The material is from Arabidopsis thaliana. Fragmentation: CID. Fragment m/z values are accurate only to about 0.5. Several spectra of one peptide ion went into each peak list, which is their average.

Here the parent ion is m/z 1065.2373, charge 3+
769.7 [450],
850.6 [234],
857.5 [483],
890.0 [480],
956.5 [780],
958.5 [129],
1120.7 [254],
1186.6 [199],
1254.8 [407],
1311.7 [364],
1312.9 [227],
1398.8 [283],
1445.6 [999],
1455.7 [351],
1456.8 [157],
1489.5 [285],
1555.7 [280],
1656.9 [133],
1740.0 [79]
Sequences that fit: {"[+304.2054]-K[+304.2054]IWAFGPETTGPNMVVDMC[+57.0215]K[+304.2054]": "90%"}
PTMs: an iTRAQ 8-plex tag on the N-terminus, an iTRAQ 8-plex tag on K1, carbamidomethylation on C19 and an iTRAQ 8-plex tag on K20
Elemental formula: C122[13C]21H229N34[15N]3O38S3
Theoretical neutral mass: 3192.6902 Da
Protein: Elongation factor 2 (LOS1, Q9ASR1)
Residues the ladder does not order: K1-I2, W3-F5, P7-E8, G11-N13, M14-V15, D17-K20
Matched peaks: b8^2+ 769.7, b2 850.6, y4 857.5, b11-H2O^2+ 890.0, y5 956.5, y7 1186.6, b5 1254.8, b6 1311.7, b6 iso1 1312.9, y11 1555.7, y12 1656.9, b10 1740.0